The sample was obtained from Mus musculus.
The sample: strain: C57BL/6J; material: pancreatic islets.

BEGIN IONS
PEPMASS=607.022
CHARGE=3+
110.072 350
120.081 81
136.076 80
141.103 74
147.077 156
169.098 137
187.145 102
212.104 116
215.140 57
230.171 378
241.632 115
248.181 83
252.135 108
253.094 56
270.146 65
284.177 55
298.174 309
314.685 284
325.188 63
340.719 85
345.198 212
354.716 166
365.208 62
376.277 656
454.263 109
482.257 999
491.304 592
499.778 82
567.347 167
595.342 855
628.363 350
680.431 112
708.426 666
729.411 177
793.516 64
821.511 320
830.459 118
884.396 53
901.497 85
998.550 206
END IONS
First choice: (+229.16)-DHLLLPATTHN(+0.98)K(+229.16)
Est. probability: 99%
PTMs: a TMT 6/10/11-plex tag on the N-terminus, deamidation on N11 and a TMT 6/10/11-plex tag on K12; Formula: C76[13C]8H137N19[15N]2O23; Calculated mass: 1818.0405 Da; Matched intensity: 89%; Backbone bonds with an ion: 11 of 11; Taxon: Mus musculus
Interpreted peaks:
m/z 376.277: y1
m/z 491.304: y2
m/z 628.363: y3
m/z 314.685: y3²⁺
m/z 729.411: y4
m/z 365.208: y4²⁺
m/z 830.459: y5
m/z 901.497: y6
m/z 998.550: y7
m/z 499.778: y7²⁺
m/z 345.198: b1
m/z 482.257: b2
m/z 241.632: b2²⁺
m/z 595.342: b3
m/z 298.174: b3²⁺
m/z 708.426: b4
m/z 354.716: b4²⁺
m/z 821.511: b5
m/z 454.263: a2
m/z 567.347: a3
m/z 680.431: a4
m/z 793.516: a5
m/z 141.103: int(PA-CO)
m/z 169.098: int(PA)
m/z 252.135: int(PAT-H2O)
m/z 253.094: int(HN(+0.98))
m/z 270.146: int(PAT)
m/z 110.072: imm H
m/z 230.171: tag ion